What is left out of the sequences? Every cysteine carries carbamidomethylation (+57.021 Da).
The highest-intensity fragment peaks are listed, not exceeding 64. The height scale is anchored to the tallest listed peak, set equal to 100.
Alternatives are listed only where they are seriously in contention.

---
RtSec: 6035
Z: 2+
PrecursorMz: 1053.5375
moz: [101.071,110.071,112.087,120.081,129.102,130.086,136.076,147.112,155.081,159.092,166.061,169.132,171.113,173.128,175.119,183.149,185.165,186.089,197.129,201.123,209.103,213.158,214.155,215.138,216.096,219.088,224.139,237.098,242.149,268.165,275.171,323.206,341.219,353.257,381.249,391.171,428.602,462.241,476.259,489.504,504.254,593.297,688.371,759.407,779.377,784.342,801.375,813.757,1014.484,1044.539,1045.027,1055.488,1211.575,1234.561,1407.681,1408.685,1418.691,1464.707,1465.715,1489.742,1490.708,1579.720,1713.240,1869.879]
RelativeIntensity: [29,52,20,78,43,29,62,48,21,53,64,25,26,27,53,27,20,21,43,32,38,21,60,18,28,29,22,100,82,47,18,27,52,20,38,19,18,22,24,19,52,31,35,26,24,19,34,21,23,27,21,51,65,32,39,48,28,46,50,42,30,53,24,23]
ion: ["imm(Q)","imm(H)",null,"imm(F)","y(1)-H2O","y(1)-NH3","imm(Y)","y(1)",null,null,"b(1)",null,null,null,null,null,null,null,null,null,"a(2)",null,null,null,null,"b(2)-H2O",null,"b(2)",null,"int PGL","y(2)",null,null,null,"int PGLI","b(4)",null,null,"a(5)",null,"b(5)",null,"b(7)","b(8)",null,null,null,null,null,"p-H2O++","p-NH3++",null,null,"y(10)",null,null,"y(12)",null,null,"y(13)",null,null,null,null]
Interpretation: (fo)-HAPGLIAALAYETANFYQK - 0.80; alternatively QIVWNGPVGVFEWEAFAR as its M+1 isotope - 0.05; alternatively anything else - 0.15
More than one peptide fits the precursor and some of the fragments.

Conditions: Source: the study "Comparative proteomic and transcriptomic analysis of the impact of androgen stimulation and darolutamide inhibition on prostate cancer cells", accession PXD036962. The material is from Homo sapiens. Sample conditions: strain: VCaP; material: prostate cancer cell line. For digestion, trypsin was used. How were the spectra acquired? On Q Exactive Plus, using HCD.